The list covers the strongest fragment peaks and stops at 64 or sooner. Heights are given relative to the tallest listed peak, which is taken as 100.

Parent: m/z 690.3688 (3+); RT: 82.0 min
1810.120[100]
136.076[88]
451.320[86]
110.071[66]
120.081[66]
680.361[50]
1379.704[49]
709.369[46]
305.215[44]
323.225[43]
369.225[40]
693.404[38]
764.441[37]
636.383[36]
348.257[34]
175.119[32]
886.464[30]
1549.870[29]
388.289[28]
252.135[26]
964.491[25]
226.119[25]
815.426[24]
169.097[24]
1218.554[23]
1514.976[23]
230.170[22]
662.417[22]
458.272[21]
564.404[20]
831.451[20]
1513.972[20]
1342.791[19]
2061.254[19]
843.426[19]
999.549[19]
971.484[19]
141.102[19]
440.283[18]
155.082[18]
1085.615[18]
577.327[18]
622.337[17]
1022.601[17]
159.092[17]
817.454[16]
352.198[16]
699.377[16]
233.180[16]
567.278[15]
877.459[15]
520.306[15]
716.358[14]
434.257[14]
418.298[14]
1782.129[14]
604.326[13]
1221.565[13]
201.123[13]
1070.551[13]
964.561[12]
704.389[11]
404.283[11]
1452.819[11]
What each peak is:
y1 +R: 175.119
y4 +PSV: 458.272
y6 +EE: 716.358
y7 +V: 815.426
y8 +A: 886.464
y9 +L: 999.549
b2 +[TMTpro]-DM[Oxidation]: 567.278
b3 +L: 680.361
b4 +Y: 843.426
b5 +Q: 971.484
b6 +V: 1070.551
immonium Y: 136.076
whole tag: 305.215
Ranking: {"[TMTpro]-DM[Oxidation]LYQVLAVEEPSVR": "99%"}
Elemental formula: C85[13C]7H150N20[15N]2O29S
Calculated mass: 2068.0835 Da
Matched intensity: 22%
Backbone bonds with an ion: 10 of 14
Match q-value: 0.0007
Precursor neutral mass: 2068.085 Da

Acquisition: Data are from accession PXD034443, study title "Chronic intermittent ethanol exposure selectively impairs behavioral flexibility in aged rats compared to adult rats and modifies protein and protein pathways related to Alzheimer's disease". Material from Rattus norvegicus was analysed. Sample conditions: material: hippocampus; time: aged (70 weeks old at start); tmt mix: ethanol gavage and water gavage rats; fraction: 22. Proteolytic enzyme: trypsin. The mass spectrometer was Q Exactive HF.